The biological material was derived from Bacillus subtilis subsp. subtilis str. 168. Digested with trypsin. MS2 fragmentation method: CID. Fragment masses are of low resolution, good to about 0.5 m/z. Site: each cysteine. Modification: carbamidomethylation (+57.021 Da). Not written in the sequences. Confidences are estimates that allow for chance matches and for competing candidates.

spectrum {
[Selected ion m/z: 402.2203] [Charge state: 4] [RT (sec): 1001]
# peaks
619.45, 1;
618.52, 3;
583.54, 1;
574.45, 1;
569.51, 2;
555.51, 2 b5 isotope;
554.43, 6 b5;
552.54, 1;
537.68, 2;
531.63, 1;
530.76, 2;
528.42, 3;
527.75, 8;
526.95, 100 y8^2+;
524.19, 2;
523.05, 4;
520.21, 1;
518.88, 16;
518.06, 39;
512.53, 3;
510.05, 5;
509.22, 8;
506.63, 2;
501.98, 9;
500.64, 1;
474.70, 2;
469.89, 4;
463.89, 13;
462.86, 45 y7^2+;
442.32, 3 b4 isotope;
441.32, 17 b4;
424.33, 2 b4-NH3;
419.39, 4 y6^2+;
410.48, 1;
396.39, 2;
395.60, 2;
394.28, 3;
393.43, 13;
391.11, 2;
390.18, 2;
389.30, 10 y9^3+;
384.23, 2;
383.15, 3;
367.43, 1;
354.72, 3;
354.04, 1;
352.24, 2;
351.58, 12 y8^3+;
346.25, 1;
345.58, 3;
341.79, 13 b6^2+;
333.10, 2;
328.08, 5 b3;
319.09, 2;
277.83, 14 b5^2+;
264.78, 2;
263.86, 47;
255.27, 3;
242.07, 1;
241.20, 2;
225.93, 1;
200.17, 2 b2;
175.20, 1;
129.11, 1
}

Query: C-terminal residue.
Residue: arginine (R).

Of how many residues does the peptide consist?
13 amino acid residues.

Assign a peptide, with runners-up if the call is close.
#1 AKQLIQSEEEFKR, 0.99